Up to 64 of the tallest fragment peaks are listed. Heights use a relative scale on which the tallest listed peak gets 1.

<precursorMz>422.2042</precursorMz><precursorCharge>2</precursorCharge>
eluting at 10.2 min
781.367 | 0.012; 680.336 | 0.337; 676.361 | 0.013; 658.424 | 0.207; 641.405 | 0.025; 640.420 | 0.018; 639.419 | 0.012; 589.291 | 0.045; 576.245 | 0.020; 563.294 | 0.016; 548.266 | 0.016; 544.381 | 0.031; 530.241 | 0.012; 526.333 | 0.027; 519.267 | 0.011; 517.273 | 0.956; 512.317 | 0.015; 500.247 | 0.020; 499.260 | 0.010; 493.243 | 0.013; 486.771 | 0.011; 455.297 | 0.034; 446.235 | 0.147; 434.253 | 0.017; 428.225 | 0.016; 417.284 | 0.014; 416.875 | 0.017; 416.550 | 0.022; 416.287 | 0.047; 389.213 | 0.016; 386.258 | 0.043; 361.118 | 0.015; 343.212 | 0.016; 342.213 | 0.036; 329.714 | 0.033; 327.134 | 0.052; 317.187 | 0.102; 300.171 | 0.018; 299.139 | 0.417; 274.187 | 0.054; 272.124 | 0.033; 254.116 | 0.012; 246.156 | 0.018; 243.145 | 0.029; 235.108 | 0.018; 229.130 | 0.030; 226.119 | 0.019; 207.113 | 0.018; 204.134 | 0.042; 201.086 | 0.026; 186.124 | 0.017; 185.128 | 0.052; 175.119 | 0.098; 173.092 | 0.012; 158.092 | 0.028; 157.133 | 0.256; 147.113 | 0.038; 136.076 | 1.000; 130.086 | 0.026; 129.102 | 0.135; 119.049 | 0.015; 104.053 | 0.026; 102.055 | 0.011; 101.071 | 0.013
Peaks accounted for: y1 (175.119) | y2 (246.156) | y4 (446.235) | y5 (517.273) | y6 (680.336) | b2 (327.134) | y1-NH3 (158.092) | y2-NH3 (229.130) | y4-H2O (428.225) | y5-H2O (499.260) | y5-NH3 (500.247) | a2 (299.139) | int(AE-CO) (173.092) | int(AE) (201.086) | int(YA-CO) (207.113) | int(YA) (235.108) | int(AEA-H2O) (254.116) | int(AEA) (272.124) | Imm-E (102.055) | Imm-Y (136.076)
Candidate: YYAEAAR
Confidence: confident, 99%
Modified residues: none
Theoretical neutral mass: 842.3923 Da
Share of listed intensity explained: 66%
Bond coverage: 5 of 6
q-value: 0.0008
Protein: Small ribosomal subunit protein uS4 (rpsD, B2UNG3)
Location: 72-78
Precursor neutral mass: 842.394 Da
Residues the ladder does not order: E4-A5
Probable second peptide in the scan: AINKVLGK, charge 2, m/z 421.78; its peaks: y1 (147.113) | b2 (185.128) | y2 (204.134) | y4 (416.287) | b5 (526.333) | y5 (544.381) | b6 (639.419) | y6 (658.424)

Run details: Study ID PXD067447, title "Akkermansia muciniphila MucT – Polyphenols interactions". The sample derives from Akkermansia muciniphila ATCC BAA-835. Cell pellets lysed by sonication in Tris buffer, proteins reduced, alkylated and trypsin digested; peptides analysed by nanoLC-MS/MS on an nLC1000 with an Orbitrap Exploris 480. Experimental condition: strain: MucT (ATCC BAA-835); material: cells; medium: basal medium; treatment: vehicle control; time: 21 h. Enzymatic digestion was performed using trypsin. Spectra were recorded on Orbitrap Exploris 480 using HCD fragmentation.